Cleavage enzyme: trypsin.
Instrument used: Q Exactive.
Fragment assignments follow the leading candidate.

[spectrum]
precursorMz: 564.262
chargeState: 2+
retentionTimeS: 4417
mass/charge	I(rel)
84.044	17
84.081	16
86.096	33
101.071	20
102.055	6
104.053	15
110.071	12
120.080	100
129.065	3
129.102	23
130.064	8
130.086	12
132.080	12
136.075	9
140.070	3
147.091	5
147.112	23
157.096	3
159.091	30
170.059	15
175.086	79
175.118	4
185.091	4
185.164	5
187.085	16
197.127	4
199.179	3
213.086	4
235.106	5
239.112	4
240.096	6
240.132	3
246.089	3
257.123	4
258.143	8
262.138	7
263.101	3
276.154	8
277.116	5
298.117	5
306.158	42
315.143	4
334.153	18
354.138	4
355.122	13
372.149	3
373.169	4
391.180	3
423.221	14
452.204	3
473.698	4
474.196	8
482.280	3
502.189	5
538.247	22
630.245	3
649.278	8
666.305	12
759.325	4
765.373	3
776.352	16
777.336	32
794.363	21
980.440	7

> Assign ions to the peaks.
147.112 -> y1; 276.154 -> y2; 423.221 -> y3; 538.247 -> y4; 666.305 -> y5; 794.363 -> y6; 980.440 -> y7; 334.153 -> b2; 129.102 -> y1-H2O; 130.086 -> y1-NH3; 258.143 -> y2-H2O; 649.278 -> y5-NH3; 776.352 -> y6-H2O; 777.336 -> y6-NH3; 306.158 -> a2; 235.106 -> DF-CO internal; 257.123 -> QQ internal; 263.101 -> DF internal; 277.116 -> FE internal; 315.143 -> WQ internal; 372.149 -> QQD internal; 84.044 -> immonium E-H2O; 84.081 -> immonium K-NH3; 101.071 -> immonium Q; 102.055 -> immonium E; 120.080 -> immonium F; 159.091 -> immonium W

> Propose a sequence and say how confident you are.
FWQQDFEK (prob. 0.99)

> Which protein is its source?
Scinderin like a (scinla, A0A671V536), residues 717 to 724.